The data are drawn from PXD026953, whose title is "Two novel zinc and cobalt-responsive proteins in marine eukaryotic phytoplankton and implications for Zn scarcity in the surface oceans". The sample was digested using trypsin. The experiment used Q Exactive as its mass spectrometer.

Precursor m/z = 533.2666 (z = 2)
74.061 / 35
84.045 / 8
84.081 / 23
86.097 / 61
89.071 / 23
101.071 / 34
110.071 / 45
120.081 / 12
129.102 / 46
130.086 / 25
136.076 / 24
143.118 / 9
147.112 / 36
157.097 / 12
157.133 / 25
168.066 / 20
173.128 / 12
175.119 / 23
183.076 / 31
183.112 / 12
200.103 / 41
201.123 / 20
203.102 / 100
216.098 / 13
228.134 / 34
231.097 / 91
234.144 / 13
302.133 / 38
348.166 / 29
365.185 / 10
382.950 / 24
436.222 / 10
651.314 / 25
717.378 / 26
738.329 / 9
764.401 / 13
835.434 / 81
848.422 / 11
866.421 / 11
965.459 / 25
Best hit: TEALSQASMK (99%)
Theoretical neutral mass: 1064.5172 Da; Cleavages seen: 6 of 9; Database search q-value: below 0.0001; Protein match: Chaperone, heat shock protein 70 (dnaK, B5YMV8); Residues the ladder does not order: T1-E2, S5-Q6, S8-M9
Fragment annotation: 203.10 is a2 | 231.10 is b2 | 835.43 is y8 | 86.10 is imm. L/I | 129.10 is y1-18 | 200.10 is internal QA | 302.13 is b3 | 147.11 is y1 | 74.06 is a1 | 101.07 is imm. Q | 130.09 is y1-17 | 651.31 is y6 | 84.08 is imm. K-17 | 201.12 is internal LS | 764.40 is y7 | 216.10 is internal SQ | 173.13 is internal LS-28 | 183.11 is internal LS-18 | 365.19 is y3 | 436.22 is y4 | 84.05 is imm. E-18